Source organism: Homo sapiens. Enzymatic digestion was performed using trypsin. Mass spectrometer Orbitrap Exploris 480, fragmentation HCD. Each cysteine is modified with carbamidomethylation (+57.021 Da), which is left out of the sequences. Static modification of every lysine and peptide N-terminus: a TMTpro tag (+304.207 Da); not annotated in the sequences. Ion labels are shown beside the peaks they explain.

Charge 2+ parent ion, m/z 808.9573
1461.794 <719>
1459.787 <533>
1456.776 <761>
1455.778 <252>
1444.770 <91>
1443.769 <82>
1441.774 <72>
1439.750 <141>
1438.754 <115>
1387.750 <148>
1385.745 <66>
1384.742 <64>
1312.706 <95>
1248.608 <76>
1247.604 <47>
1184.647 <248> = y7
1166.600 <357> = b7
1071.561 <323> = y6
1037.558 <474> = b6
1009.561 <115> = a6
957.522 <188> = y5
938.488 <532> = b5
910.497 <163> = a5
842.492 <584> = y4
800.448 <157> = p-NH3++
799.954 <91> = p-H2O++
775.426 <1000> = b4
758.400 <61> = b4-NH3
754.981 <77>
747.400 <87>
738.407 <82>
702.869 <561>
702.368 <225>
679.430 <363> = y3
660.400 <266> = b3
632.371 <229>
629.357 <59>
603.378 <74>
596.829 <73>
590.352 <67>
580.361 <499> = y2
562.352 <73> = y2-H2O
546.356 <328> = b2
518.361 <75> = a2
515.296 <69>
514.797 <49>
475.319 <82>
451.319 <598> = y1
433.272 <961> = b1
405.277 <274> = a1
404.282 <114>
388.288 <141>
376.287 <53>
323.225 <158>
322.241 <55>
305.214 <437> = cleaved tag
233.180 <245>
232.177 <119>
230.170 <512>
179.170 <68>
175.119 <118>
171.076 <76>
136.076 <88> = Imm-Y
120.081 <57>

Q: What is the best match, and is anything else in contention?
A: QINDYVEK (0.99)